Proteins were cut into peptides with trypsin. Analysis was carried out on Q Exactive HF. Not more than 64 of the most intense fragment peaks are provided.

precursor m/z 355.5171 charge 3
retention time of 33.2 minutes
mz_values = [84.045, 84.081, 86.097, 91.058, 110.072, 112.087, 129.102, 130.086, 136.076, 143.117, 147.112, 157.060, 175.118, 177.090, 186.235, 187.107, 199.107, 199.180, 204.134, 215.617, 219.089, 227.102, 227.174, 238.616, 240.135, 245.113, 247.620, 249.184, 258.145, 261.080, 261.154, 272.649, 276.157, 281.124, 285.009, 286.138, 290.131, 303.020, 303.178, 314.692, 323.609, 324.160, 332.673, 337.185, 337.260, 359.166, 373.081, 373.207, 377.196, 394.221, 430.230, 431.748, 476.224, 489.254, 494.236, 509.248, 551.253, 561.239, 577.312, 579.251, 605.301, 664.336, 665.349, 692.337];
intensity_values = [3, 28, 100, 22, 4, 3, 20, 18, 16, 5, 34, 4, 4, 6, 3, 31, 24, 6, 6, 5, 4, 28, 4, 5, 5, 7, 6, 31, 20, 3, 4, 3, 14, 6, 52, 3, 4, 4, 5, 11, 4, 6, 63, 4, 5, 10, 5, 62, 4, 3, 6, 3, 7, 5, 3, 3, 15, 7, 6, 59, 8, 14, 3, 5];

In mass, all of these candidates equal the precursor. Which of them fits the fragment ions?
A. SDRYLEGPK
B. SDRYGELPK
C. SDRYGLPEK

C fits best. b and y ions matched in the spectrum: 6 for A, 6 for B and 10 for C.

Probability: 0.99
Peak assignments: 147.11: y1 | 276.16: y2 | 373.21: y3 | 187.11: y3(2+) | 431.75: y7(2+) | 489.25: y8(2+) | 359.17: b3 | 579.25: b5 | 290.13: b5(2+) | 692.34: b6 | 129.10: y1-H2O | 130.09: y1-NH3 | 258.15: y2-H2O | 561.24: b5-H2O | 281.12: b5-H2O(2+) | 551.25: a5 | 664.34: a6 | 199.11: internal-PE-CO | 227.10: internal-PE | 377.20: internal-RYG | 84.05: imm. E-H2O | 84.08: imm. K-NH3 | 86.10: imm. L/I | 112.09: imm. R-NH3 | 136.08: imm. Y